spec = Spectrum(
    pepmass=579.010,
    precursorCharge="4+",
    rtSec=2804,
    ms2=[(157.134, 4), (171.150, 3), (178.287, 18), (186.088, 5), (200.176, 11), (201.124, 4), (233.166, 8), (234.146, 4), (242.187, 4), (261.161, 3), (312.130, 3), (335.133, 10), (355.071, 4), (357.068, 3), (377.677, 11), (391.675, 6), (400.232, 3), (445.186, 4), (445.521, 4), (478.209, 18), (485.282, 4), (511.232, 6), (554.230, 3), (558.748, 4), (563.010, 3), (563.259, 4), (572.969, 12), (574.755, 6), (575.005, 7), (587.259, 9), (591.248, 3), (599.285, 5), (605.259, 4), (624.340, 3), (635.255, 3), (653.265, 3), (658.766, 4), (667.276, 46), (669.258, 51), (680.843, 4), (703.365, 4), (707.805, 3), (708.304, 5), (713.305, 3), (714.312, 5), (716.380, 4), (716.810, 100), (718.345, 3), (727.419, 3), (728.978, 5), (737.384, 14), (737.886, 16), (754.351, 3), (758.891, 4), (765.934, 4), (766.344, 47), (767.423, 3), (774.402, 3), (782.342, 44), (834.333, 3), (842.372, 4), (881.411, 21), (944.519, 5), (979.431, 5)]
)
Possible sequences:
  KYDM[+15.9949]DLVVC[+57.0215]GHHQDFW[+31.9898]SK (strong, 85%)
Calculated monoisotopic mass: 2311.9990 Da
Explained intensity: 71%
Measured neutral mass: 2312.011 Da
Fragment ions: 234.146 (y2 +SK); 599.285 (y4 +FW[+31.9898]); 714.312 (y5 +D); 842.372 (y6 +Q); 979.431 (y7 +H); 558.748 (y8++ +H); 587.259 (y9++ +G); 667.276 (y10++ +C[+57.0215]); 445.186 (y10+++); 716.810 (y11++ +V); 478.209 (y11+++); 766.344 (y12++ +V); 511.232 (y12+++); 728.978 (y17+++); 554.230 (b4); 669.258 (b5 +D); 335.133 (b5++); 782.342 (b6 +L); 391.675 (b6++); 881.411 (b7 +V); 658.766 (y10-NH3++); 707.805 (y11-H2O++); 605.259 (b5-CH4SO); 718.345 (b6-CH4SO); 754.351 (a6); 563.010 (p-CH4SO++++); 574.755 (p-NH3++++); 445.521 (y10+++ 13C); 563.259 (p-CH4SO++++ 13C); 575.005 (p-NH3++++ 13C); 708.304 (y11-H2O++ 13C)

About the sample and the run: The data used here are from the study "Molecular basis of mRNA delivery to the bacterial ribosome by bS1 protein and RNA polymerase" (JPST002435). The material is from Escherichia coli. Sample conditions: fraction: peptide SEC fraction 11. Protease: trypsin. Instrument: Orbitrap Fusion Lumos (fragmentation by HCD).